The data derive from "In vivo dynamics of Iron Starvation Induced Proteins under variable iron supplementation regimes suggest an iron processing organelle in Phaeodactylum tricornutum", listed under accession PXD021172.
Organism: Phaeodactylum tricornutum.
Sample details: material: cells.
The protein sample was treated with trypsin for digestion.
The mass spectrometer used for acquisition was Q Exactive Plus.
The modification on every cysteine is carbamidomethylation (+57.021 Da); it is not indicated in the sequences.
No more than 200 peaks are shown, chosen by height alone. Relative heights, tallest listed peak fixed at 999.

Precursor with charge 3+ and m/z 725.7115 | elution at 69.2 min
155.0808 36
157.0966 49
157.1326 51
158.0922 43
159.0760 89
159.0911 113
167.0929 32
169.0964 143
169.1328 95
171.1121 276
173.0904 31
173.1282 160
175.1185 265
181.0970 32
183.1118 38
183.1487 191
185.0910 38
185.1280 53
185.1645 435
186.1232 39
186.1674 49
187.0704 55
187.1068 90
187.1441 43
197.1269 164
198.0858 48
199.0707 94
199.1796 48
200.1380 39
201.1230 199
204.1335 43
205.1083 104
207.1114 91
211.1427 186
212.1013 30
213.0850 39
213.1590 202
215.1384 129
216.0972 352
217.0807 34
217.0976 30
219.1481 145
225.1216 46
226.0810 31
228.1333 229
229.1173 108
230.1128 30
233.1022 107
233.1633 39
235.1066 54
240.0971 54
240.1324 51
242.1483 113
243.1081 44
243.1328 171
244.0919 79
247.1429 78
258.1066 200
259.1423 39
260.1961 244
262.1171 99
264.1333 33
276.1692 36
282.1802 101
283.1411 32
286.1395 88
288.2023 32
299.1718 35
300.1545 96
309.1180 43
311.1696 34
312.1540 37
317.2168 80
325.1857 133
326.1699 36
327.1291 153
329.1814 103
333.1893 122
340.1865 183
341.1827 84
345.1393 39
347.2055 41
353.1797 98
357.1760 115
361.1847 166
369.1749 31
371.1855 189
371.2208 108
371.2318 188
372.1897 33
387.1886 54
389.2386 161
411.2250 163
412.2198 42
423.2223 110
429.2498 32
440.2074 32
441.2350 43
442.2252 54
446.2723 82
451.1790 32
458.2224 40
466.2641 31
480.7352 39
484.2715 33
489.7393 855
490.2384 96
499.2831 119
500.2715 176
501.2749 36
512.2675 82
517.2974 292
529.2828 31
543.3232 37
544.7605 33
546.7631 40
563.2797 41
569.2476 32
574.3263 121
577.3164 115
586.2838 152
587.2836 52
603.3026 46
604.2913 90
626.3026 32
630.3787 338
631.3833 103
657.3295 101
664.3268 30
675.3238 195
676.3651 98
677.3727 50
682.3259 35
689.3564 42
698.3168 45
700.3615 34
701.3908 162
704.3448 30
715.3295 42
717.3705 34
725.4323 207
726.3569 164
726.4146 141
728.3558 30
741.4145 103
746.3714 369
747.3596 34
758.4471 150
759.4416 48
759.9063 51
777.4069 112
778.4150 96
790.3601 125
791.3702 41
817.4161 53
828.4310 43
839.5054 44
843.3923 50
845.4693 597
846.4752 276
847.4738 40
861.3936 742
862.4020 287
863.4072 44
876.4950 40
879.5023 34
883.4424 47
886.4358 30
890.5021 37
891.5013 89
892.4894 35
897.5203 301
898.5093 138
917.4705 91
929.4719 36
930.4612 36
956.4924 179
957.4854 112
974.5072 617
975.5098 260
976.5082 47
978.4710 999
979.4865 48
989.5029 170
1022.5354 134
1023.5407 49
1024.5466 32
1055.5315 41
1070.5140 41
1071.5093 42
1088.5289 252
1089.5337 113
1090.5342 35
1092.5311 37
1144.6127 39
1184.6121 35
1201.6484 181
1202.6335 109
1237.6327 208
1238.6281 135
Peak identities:
169.10 → b2
228.13 → internal IGG
260.20 → y2
282.18 → b3
300.15 → internal ADI
311.17 → internal SQI-H2O
327.13 → internal ESQ-H2O
329.18 → internal SQI
340.19 → internal PLE
345.14 → internal ESQ
371.23 → y3-H2O
387.19 → internal GLES
389.24 → y3
411.23 → b4
441.24 → internal PLET
451.18 → internal TYAD
458.22 → internal LESQ
484.27 → a5
499.28 → y4-H2O
500.27 → y4-NH3
501.27 → y4-NH3 M+1
512.27 → b5
517.30 → y4
604.29 → internal PLETY
630.38 → y5
631.38 → y5 M+1
657.33 → b6-H2O
675.32 → b6
728.36 → b7-H2O
741.41 → y6-NH3
746.37 → b7
758.45 → y6
828.43 → y7-NH3
843.39 → b8-H2O
845.47 → y7
846.48 → y7 M+1
847.47 → y7 M+2
861.39 → b8
862.40 → b8 M+1
863.41 → b8 M+2
956.49 → y8-H2O
974.51 → y8
975.51 → y8 M+1
976.51 → y8 M+2
1070.51 → b11-H2O
1071.51 → b11-H2O M+1
1088.53 → b11
1089.53 → b11 M+1
1090.53 → b11 M+2
1144.61 → y10
1184.61 → y11-NH3
1201.65 → y11
Sequence: APLETYADIGGLESQIQEIK - 0.99
Mods: none
Chemical formula: C96H155N23O34
Calculated mass: 2174.1107 Da
Mass error: +0.9 ppm
Explained intensity: 37%
Backbone bonds with an ion: 17 of 19
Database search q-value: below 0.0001
From protein: AAA+ ATPase domain-containing protein (PTTT1_LOCUS45516, A0A8J9X8Y9)
Organism: Phaeodactylum tricornutum
Likely co-fragmented peptide: GVEAIDLGTPINVPVGTPTLGR, 3+, precursor 726.07. Ions: b2 157.10, y1 175.12, b3 286.14, b4 357.18, y4 446.27, y5 543.32, y7 701.39